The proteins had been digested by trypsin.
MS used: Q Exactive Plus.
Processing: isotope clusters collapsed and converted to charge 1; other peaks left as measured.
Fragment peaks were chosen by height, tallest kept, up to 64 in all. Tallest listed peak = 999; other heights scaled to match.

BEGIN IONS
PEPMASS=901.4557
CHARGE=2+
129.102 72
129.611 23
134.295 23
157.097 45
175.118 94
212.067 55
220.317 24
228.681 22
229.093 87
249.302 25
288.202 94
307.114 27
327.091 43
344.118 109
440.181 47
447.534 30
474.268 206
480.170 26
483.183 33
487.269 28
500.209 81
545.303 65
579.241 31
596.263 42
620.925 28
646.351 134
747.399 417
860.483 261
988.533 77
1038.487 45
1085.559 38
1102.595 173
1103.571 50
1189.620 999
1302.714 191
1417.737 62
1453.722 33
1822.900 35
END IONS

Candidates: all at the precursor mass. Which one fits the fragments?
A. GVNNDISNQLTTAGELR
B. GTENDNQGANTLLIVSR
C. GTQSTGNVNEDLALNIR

Pick A, GVNNDISNQLTTAGELR.

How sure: 99%
Peak assignments: 175.118 y1 | 288.202 y2 | 474.268 y4 | 545.303 y5 | 646.351 y6 | 747.399 y7 | 860.483 y8 | 988.533 y9 | 1102.595 y10 | 1189.620 y11 | 1302.714 y12 | 1417.737 y13 | 157.097 b2 | 500.209 b5 | 1085.559 y10-NH3 | 483.183 b5-NH3 | 596.263 b6-NH3 | 1038.487 b10-NH3 | 129.102 a2 | 229.093 internal NN | 344.118 internal NND